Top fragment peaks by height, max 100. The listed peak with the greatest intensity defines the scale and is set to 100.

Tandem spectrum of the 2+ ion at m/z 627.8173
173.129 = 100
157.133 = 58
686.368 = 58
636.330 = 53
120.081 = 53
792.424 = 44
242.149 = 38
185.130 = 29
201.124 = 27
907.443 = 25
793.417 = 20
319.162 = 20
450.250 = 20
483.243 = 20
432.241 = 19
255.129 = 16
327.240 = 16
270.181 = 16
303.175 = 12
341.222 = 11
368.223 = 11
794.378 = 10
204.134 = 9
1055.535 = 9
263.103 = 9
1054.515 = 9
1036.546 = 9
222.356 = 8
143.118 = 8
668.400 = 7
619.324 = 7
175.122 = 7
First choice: SLFDGVWFGAR, very strong, 99%
Modified residues: none
Formula: C60H83N15O15
Monoisotopic mass: 1253.6193 Da
Matched intensity: 51%
Fragment matches: {"173.129": "a2", "636.330": "y5", "120.081": "imm F", "792.424": "y7", "201.124": "b2", "907.443": "y8", "450.250": "y4", "432.241": "y4-H2O", "303.175": "y3", "263.103": "FD internal", "1054.515": "y9", "619.324": "b6", "175.122": "y1"}

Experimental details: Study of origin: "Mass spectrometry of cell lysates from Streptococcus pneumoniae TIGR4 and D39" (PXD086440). Species in the dataset: Streptococcus pneumoniae TIGR4 and Streptococcus pneumoniae D39. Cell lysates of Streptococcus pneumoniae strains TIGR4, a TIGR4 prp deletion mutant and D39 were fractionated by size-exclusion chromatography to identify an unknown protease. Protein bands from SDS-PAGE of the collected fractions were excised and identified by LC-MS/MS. Protease: trypsin. Fragment spectra were generated by HCD and measured on Q Exactive HF.